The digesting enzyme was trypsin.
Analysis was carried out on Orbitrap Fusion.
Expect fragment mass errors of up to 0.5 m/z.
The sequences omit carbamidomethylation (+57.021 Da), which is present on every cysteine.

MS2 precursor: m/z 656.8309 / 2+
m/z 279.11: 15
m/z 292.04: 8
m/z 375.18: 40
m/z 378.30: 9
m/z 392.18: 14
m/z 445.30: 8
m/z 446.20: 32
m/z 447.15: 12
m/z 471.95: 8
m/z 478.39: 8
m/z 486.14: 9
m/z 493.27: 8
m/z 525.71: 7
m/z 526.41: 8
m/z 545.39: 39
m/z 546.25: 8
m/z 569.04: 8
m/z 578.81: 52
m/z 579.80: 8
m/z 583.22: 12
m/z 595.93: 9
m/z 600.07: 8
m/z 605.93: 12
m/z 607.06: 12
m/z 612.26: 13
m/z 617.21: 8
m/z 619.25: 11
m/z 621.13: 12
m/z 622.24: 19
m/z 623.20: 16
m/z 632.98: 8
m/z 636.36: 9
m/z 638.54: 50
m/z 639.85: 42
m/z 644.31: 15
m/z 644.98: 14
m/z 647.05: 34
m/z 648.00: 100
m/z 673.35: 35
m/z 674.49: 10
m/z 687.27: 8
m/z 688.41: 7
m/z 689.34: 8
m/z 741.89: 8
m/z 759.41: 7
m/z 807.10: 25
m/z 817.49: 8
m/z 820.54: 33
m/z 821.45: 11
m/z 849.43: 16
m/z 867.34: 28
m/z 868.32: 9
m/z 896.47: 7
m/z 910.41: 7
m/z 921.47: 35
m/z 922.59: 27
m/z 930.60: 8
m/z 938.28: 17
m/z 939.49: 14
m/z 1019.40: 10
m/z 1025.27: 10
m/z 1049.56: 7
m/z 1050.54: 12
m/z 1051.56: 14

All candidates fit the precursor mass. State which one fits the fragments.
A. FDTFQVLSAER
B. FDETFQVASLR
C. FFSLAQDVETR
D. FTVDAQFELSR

Answer: B, FDETFQVASLR.

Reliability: 0.99
Identified fragments: y3 375.18, y4 446.20, y5 545.39, y6 673.35, y7 820.54, y8 921.47, y9 1050.54, y9^2 525.71, y10^2 583.22, b3 392.18, b4 493.27, b7 867.34, b8 938.28, b9 1025.27, b5-H2O 622.24, b7-H2O 849.43, a8 910.41, p-H2O^2 648.00, y4 M+1 447.15, y5 M+1 546.25, y6 M+1 674.49, y7 M+1 821.45, b7 M+1 868.32